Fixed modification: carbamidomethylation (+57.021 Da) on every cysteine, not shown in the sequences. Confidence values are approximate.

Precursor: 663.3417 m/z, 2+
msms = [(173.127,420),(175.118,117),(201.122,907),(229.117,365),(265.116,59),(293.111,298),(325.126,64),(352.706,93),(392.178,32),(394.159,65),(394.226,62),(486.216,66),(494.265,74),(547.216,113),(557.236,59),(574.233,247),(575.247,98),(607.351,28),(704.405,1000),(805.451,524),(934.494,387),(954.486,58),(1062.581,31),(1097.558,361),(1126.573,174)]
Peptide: DIYETPIGYVR, 99%
Modifications: none | Theoretical neutral mass: 1324.6663 Da | Error: +1.9 ppm | Share of listed intensity explained: 77% | Bonds covered: 7 of 10 | Precursor neutral mass: 1324.669 Da | Stretches of unproven order: D1-I2, G8-V10
Peak labels: y1 = 175.118, a2 = 201.122, b2 = 229.117, int. YE-28 = 265.116, int. YE = 293.111, y6^2 = 352.706, b3 = 392.178, int. YET = 394.159, y7-18^2 = 394.226, y4 = 494.265, y5 = 607.351, y6 = 704.405, y7 = 805.451, y8 = 934.494, y9 = 1097.558

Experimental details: Protease used: trypsin. The data come from Q Exactive.